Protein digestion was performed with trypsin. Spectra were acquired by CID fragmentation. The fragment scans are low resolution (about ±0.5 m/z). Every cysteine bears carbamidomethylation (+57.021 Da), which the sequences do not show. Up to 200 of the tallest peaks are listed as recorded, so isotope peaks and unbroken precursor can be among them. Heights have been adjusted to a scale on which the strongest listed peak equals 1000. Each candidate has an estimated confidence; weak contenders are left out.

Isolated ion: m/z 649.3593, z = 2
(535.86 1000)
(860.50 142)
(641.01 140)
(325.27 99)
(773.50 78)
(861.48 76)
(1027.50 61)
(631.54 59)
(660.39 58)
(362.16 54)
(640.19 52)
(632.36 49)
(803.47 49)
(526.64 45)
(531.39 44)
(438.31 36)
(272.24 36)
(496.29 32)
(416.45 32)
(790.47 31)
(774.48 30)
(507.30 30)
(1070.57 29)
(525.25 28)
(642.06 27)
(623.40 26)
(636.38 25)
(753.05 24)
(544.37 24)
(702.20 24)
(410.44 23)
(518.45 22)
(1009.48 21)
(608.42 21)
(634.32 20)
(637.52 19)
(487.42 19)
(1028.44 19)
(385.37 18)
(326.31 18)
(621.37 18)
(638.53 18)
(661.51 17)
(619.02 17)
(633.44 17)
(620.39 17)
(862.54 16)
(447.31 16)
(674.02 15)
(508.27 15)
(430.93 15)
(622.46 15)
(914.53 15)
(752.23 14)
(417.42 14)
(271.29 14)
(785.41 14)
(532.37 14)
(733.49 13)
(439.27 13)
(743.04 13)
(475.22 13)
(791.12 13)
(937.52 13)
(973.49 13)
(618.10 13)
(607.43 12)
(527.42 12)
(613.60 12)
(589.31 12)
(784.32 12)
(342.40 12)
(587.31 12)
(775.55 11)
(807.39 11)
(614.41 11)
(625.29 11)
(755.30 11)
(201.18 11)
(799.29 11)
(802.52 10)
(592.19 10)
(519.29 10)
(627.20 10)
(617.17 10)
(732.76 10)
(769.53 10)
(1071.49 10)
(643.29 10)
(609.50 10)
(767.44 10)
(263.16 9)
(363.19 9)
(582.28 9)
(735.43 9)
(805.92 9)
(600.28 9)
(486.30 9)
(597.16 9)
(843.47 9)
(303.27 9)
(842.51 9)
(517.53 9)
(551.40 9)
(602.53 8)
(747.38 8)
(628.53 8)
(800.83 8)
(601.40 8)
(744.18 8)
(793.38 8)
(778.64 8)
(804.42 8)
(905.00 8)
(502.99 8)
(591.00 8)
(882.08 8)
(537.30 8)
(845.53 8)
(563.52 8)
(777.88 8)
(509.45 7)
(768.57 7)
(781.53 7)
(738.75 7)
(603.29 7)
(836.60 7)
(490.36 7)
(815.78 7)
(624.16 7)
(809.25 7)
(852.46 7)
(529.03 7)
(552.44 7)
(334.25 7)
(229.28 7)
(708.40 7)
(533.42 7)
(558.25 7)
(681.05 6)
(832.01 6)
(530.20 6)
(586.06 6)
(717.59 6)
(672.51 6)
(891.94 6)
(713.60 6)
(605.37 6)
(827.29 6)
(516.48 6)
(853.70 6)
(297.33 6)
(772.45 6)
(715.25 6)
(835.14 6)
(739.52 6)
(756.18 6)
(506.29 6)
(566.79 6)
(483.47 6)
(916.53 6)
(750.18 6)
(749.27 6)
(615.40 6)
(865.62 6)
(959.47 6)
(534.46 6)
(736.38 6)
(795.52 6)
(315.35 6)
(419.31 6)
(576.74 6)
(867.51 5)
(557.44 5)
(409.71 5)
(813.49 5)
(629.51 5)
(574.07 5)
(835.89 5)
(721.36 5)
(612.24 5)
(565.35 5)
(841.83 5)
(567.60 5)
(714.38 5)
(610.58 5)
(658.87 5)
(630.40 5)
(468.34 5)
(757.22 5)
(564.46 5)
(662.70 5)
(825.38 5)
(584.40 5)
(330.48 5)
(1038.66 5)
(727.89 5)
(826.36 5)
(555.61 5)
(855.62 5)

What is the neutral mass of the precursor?
Result 1296.704 Da; calc: (m/z − 1.00728) × 2.

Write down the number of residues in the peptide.
Number of residues: 11.

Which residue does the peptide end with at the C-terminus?
That is arginine (R).

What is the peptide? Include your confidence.
- [Gln->pyro-Glu]-QVNLSLEDLKR - confident

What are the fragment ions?
b3: 325.27
a4: 410.44
y3: 416.45
b4: 438.31
b4 iso1: 439.27
b5-H2O: 507.30
b5: 525.25
y4: 531.39
y4 iso1: 532.37
y9++: 544.37
y5: 660.39
y5 iso1: 661.51
y6: 773.50
y6 iso1: 774.48
y7: 860.50
y7 iso1: 861.48
y9-NH3: 1070.57
y9-NH3 iso1: 1071.49

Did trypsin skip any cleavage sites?
Missed cleavage count: 1; located after K10.

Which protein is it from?
sulfite oxidase (CGI_10026671, K1RFW1), residues 220 to 230; it is shared, with other genes numbering 4.

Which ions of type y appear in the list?
y3, y4, y5, y6, y7 and y9.